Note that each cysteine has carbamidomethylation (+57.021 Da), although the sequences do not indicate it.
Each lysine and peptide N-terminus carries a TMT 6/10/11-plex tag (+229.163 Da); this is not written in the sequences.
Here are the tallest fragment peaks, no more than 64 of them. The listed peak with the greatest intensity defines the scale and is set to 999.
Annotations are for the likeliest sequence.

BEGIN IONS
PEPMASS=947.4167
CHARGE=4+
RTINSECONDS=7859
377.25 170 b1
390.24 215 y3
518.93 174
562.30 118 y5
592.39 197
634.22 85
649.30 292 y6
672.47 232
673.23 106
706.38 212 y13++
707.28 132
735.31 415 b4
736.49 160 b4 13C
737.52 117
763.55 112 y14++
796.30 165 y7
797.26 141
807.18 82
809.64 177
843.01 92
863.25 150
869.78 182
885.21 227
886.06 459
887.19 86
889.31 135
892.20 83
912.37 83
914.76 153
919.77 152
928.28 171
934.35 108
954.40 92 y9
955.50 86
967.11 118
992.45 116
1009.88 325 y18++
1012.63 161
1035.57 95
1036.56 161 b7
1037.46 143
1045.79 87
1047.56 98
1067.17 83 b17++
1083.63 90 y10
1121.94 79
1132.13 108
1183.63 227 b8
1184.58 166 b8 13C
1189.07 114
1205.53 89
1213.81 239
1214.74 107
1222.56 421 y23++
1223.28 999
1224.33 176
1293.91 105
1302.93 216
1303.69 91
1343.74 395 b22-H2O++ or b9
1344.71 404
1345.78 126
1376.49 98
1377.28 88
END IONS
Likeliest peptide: FPCTPGFFCPGSNAYAEENPCAEGTFSTASQR (99%)
Modifications: only the fixed ones
Molecular formula: C161[13C]4H237N42[15N]O54S3
Theoretical neutral mass: 3785.6388 Da
Mass error: -0.3 ppm
Matched intensity: 34%
Source protein: Myosin-2 heavy chain (PAPYR_185, A0ABQ8UV24)
Organism: Paratrimastix pyriformis
Precursor neutral mass: 3785.638 Da
Residues the ladder does not order: P2-T4, P5-F7, P10-A14, Y15-E17, P20-A22, G24-T25, T28-A29, S30-R32

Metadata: Biological source: Paratrimastix pyriformis. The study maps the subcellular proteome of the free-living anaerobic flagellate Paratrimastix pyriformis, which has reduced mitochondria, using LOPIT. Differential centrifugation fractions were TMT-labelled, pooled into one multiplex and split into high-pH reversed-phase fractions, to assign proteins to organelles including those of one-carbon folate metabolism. The sample: material: cells; tmt channels: differential centrifugation subcellular fractions (LOPIT). The peptides come from proteins digested with trypsin. How were the spectra acquired? On Orbitrap Fusion, using CID. MS2 resolution: low (0.5 m/z tolerance).